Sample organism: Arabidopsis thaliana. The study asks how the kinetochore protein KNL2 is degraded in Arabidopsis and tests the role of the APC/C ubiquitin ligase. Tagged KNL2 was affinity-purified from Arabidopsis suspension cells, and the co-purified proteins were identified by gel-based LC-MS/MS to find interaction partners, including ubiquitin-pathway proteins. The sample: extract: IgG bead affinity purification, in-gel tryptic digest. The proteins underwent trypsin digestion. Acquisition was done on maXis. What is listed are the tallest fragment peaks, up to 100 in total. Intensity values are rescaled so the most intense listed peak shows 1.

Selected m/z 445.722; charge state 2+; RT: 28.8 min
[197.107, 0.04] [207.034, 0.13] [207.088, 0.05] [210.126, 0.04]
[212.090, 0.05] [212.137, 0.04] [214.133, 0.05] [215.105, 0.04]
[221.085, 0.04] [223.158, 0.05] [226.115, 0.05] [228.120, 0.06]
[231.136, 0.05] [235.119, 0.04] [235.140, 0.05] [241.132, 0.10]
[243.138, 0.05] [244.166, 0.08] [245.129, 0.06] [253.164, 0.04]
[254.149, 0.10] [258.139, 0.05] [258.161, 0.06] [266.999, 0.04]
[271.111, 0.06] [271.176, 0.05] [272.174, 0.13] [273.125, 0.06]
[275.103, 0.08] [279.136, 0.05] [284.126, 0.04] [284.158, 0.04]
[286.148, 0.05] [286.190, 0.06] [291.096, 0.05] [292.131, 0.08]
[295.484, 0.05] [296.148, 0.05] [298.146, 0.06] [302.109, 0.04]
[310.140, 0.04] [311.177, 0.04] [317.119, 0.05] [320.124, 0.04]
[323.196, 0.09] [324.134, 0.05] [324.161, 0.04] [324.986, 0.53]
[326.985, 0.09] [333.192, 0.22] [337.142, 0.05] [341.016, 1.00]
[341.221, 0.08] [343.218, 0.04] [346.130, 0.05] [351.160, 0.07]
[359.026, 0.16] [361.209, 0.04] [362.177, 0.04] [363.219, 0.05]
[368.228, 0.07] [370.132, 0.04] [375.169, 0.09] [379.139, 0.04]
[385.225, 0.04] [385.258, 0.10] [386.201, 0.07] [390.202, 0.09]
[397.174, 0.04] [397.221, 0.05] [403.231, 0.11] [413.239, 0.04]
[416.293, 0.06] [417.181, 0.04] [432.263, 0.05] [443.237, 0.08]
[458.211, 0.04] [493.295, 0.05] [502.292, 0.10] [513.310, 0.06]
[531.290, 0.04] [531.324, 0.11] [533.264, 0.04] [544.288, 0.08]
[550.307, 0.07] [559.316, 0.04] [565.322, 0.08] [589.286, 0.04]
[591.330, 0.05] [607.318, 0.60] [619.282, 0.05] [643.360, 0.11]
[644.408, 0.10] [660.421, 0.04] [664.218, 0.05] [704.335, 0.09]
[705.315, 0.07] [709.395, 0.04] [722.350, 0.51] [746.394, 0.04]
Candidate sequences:
  APDGFIDR, 95%
Chemical formula: C39H59N11O13; Matched intensity: 20%; Bonds covered: 4 of 7; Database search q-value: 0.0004; Neutral mass: 889.429 Da
Fragment annotation:
* 273.125 = y2-NH3
* 284.126 = b3
* 385.225 = y3-H2O
* 386.201 = y3-NH3
* 403.231 = y3
* 533.264 = y4-NH3
* 550.307 = y4
* 607.318 = y5
* 704.335 = y6-H2O
* 705.315 = y6-NH3
* 722.350 = y6